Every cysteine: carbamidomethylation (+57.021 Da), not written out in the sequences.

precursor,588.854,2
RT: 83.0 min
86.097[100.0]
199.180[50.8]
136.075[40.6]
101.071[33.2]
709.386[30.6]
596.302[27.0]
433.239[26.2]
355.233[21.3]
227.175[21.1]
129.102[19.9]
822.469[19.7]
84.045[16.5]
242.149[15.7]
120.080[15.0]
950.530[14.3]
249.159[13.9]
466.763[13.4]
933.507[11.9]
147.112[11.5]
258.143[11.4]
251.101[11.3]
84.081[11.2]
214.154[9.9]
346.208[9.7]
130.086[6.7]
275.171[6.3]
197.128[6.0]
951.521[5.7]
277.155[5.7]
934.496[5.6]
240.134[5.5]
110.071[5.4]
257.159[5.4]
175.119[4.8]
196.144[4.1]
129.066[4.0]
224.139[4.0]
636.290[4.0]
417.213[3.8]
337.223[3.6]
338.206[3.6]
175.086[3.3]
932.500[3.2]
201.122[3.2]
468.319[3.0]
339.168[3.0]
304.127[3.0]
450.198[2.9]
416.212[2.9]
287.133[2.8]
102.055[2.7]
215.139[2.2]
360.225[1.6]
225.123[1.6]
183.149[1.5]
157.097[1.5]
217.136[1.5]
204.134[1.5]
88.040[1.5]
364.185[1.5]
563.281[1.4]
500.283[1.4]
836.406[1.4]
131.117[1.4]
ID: LLQILYSAQK (prob. 99%)
Modifications: none
Elemental formula: C55H93N13O15
Calculated monoisotopic mass: 1175.6914 Da
Explained intensity: 85%
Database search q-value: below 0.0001
Peak assignments: y1 147.112, y2 275.171, y3 346.208, y4 433.239, y5 596.302, y6 709.386, y7 822.469, y8 950.530, b2 227.175, b3 355.233, b4 468.319, y1-H2O 129.102, y1-NH3 130.086, y2-H2O 257.159, y2-NH3 258.143, y4-NH3 416.212, y8-NH3 933.507, y8-H2O++ 466.763, b3-H2O 337.223, b3-NH3 338.206, a2 199.180, internal LQ-CO 214.154, internal LQ 242.149, internal LY-CO 249.159, internal YS 251.101, internal LY 277.155, internal SAQ 287.133, internal LYS 364.185, internal YSAQ 450.198, imm(Q-NH3) 84.045, imm(K-NH3) 84.081, imm(L/I) 86.097, imm(Q) 101.071, imm(Y) 136.075

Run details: Species: Mytilus edulis. Experimental condition: material: digestive gland mitochondria; extract: phosphoprotein enrichment; treatment: normoxic control. The protein sample was treated with trypsin for digestion. Instrument used: Q Exactive.